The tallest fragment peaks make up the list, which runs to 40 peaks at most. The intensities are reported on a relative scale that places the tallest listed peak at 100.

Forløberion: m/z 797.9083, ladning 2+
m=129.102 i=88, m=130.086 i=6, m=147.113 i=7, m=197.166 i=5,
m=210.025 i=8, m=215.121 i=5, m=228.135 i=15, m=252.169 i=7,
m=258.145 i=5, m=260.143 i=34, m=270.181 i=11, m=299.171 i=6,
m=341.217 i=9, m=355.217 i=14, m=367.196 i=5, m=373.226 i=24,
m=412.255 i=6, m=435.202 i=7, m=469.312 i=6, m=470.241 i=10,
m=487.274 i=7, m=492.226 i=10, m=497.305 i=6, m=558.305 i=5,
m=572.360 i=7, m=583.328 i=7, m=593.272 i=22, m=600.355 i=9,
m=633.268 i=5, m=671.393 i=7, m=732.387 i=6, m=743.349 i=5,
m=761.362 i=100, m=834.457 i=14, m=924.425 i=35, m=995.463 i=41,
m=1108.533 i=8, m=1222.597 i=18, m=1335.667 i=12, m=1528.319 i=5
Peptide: MKLNIAYPATGC(cam)QK (confidence 0.99)
Modified residues: carbamidomethylation on C12; Chemical formula: C69H115N19O20S2; Calculated monoisotopic mass: 1593.8007 Da; Error: +0.8 ppm; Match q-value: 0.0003; From protein: 40S ribosomal protein S6 (CHLRE_09g400650v5, A8J1G8); Measured neutral mass: 1593.802 Da
Fragment ions: 147.11: y1; 435.20: y3; 492.23: y4; 593.27: y5; 761.36: y7; 924.43: y8; 995.46: y9; 1222.60: y11; 1335.67: y12; 732.39: y13++; 260.14: b2; 373.23: b3; 487.27: b4; 600.36: b5; 671.39: b6; 834.46: b7; 129.10: y1-H2O; 130.09: y1-NH3; 258.15: y2-NH3; 743.35: y7-H2O; 355.22: b3-H2O; 470.24: b4-NH3; 583.33: b5-NH3; 572.36: a5; 228.14: int(LN); 299.17: int(NIA); 341.22: int(LNI); 412.26: int(LNIA); 469.31: int(KLNI)

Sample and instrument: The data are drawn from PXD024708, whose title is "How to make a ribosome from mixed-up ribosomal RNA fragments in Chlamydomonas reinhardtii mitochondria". The sample was taken from Chlamydomonas reinhardtii. Digestion was done with trypsin. The spectra were recorded on Q Exactive.